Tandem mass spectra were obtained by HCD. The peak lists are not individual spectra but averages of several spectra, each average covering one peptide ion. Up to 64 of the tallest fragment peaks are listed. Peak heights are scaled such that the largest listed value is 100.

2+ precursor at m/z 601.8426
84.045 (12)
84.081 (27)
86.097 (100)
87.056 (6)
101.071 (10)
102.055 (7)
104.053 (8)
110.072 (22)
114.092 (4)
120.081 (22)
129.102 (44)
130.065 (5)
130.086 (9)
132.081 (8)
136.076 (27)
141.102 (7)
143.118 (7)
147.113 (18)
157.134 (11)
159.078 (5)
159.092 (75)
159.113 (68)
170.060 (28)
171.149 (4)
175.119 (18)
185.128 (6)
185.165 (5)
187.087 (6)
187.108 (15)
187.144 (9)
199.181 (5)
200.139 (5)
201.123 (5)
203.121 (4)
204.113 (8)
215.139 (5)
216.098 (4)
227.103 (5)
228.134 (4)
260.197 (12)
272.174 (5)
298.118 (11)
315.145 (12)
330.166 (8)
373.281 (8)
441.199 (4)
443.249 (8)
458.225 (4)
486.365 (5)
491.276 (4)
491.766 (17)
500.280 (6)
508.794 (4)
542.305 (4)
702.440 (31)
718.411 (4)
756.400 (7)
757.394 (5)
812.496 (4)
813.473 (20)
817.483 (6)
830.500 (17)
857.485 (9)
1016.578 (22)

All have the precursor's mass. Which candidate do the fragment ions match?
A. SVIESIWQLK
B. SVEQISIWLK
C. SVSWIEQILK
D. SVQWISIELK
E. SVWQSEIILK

SVWQSEIILK, labeled E. Counting the matched b and y ions gives 5 for A, 6 for B, 6 for C, 6 for D and 9 for E.

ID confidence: 0.99
Ion assignments:
| m/z | ion |
|---|---|
| 86.10 | imm L/I |
| 159.09 | imm W |
| 159.11 | a2 |
| 129.10 | y1-H2O |
| 702.44 | y6 |
| 84.08 | imm K-NH3 |
| 1016.58 | y8 |
| 813.47 | y7-NH3 |
| 147.11 | y1 |
| 830.50 | y7 |
| 187.11 | b2 |
| 84.05 | imm E-H2O |
| 260.20 | y2 |
| 315.15 | internal WQ |
| 101.07 | imm Q |
| 130.09 | y1-NH3 |
| 330.17 | internal SEI |
| 373.28 | y3 |
| 443.25 | internal SEII |
| 102.06 | imm E |
| 500.28 | y8-NH3²⁺ |
| 486.37 | y4 |
| 458.23 | internal QSEI |
| 216.10 | internal QS |
| 812.50 | y7-H2O |
| 508.79 | y8²⁺ |